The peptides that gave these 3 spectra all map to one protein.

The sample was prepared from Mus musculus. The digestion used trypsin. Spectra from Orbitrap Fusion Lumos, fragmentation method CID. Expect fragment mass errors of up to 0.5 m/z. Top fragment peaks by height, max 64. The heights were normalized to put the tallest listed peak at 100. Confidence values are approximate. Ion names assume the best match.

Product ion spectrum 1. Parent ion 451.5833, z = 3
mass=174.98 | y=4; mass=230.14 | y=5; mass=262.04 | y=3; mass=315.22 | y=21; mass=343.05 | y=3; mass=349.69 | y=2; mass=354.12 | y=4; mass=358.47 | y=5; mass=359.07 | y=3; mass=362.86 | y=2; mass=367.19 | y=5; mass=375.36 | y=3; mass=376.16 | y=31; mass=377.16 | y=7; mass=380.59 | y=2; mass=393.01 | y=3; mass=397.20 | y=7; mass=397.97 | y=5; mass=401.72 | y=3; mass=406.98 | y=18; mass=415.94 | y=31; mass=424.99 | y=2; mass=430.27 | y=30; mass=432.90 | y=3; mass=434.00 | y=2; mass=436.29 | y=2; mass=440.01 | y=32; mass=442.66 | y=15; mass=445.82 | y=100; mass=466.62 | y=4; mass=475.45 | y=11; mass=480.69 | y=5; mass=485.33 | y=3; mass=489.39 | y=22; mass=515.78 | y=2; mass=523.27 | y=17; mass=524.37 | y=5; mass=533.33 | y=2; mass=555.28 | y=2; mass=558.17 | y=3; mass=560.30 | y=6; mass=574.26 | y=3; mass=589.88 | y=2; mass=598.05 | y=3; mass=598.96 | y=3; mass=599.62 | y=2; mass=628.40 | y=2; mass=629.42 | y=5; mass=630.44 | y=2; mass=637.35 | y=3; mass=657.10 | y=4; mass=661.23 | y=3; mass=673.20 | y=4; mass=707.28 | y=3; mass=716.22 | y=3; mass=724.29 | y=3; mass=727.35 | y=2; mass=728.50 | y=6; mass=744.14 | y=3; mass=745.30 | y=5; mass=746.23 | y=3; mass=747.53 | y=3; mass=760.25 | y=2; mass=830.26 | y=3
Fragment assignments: y1 = 376.16, y2 = 523.27, y3 = 637.35, y4 = 724.29, b1 = 367.19, b3 = 629.42, b3^2+ = 315.22, b4 = 716.22, b5 = 830.26, b5^2+ = 415.94, b6^2+ = 489.39, b5-H2O^2+ = 406.98, prec-H2O^3+ = 445.82, y1 isotope = 377.16, y2 isotope = 524.37, b3 isotope = 630.44
Likeliest peptide: [TMT6plex]-HFDSNFK[TMT6plex] - very likely, 95%

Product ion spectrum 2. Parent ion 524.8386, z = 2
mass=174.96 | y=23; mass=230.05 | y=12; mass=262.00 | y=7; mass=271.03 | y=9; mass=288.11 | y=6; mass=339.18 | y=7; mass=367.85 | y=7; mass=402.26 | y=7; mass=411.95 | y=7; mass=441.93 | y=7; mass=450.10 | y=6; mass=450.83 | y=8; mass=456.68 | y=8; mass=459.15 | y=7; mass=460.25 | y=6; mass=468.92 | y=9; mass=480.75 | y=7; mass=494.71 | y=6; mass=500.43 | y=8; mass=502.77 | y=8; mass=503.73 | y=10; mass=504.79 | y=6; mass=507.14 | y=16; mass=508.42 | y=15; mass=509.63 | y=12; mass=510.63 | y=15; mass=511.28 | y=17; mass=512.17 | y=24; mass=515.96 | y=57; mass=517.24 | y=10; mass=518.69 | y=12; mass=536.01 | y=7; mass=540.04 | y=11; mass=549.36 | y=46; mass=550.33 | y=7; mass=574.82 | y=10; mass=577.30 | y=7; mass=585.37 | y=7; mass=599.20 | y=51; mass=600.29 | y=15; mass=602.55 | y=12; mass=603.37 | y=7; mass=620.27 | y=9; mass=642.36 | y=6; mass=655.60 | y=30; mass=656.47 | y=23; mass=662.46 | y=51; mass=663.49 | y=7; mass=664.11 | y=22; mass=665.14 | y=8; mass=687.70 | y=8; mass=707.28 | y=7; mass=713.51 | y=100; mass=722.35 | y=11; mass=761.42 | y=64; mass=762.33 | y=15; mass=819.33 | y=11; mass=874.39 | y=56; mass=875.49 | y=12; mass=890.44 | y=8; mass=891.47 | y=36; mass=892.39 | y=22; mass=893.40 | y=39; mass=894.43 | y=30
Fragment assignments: y1 = 174.96, y2 = 288.11, y4 = 500.43, y5 = 599.20, b2 = 450.10, b3 = 549.36, b4 = 662.46, b5 = 761.42, b6 = 874.39, y2-NH3 = 271.03, prec-H2O^2+ = 515.96, b3 isotope = 550.33, y5 isotope = 600.29, b4 isotope = 663.49, b6 isotope = 875.49
Likeliest peptide: [TMT6plex]-GYVLVLR - near certain, 98%

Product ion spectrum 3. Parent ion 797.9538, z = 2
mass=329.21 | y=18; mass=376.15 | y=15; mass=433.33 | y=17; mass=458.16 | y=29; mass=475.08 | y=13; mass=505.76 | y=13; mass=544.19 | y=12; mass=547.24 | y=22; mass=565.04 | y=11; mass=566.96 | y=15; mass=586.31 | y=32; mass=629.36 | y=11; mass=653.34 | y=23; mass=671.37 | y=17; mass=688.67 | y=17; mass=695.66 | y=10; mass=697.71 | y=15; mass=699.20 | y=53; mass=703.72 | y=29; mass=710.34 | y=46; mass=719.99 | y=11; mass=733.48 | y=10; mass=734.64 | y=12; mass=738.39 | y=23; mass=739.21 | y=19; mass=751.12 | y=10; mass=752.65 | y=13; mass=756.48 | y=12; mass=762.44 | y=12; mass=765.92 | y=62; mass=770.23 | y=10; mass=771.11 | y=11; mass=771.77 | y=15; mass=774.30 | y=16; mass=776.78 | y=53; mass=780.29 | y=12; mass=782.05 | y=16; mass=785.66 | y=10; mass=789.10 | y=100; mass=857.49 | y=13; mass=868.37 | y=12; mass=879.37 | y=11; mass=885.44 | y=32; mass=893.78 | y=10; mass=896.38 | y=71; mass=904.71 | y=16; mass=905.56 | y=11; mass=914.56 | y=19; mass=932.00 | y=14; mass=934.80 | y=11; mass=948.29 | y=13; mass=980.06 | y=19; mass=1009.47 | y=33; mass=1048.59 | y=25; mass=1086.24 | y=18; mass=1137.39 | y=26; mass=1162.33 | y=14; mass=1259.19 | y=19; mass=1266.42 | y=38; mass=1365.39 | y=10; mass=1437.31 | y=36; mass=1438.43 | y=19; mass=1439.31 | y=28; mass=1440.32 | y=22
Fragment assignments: y1 = 376.15, y2 = 433.33, y3 = 547.24, y4 = 710.34, y5 = 896.38, y6 = 1009.47, y7 = 1137.39, y8 = 1266.42, b1 = 329.21, b2 = 458.16, b3 = 586.31, b4 = 699.20, b5 = 885.44, b6 = 1048.59, y5-NH3 = 879.37, b5-NH3 = 868.37, a4 = 671.37, prec-H2O^2+ = 789.10
Likeliest peptide: [TMT6plex]-VEQLWYNGK[TMT6plex] - near certain, 99%

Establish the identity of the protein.
Diamine oxidase [copper-containing] (Aoc1, Q8JZQ5).

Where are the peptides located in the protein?
VEQLWYNGK (233-241), HFDSNFK (430-436), GYVLVLR (447-453).

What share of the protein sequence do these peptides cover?
23 of its 751 residues (3%).